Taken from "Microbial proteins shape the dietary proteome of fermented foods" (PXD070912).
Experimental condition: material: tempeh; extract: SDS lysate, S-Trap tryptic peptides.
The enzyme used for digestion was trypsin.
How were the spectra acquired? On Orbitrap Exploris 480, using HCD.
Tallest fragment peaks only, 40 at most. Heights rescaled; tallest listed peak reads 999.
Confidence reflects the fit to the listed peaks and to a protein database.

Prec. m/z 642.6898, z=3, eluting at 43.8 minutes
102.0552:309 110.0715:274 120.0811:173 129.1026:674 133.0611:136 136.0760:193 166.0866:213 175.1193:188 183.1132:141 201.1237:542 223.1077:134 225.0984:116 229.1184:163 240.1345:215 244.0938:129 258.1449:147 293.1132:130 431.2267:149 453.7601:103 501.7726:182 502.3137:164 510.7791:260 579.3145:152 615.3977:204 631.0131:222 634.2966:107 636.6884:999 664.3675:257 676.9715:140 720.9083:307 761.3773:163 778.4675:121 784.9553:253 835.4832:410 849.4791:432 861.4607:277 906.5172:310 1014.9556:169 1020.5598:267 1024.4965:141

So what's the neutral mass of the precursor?
From (m/z − 1.00728) × 3 we get 1925.048 Da.

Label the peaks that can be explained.
y1 +R: 175.12
y4 +AQK: 502.31
y5 +L: 615.40
y6 +Y: 778.47
y7 +G: 835.48
y10^2 +HNA: 579.31
y12^2 +GL: 664.37
y13^2 +L: 720.91
y14^2 +K: 784.96
y15^2 +E: 849.48
b2 +EV: 229.12
b8: 906.52
b8^2: 453.76
b9 +N: 1020.56
b9^2: 510.78
b9-H2O^2: 501.77
a1: 102.06
a2: 201.12
precursor-H2O^3: 636.69
int. EK-H2O: 240.13
int. EK: 258.14
immonium H: 110.07
immonium Y: 136.08

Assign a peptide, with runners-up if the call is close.
EVEKLGLHNAGYLAQKR
Match confidence: 99%
Close rivals: nothing close

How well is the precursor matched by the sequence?
The calculated m/z is 642.6900, so the error is -0.4 ppm.

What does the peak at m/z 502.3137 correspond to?
The peak at m/z 502.3137 is assigned to y4, which represents the last 4 residues (AQKR), charge 1+.

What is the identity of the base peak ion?
The annotation at m/z 636.6884 is precursor-H2O^3, which stands for the whole peptide after loss of water.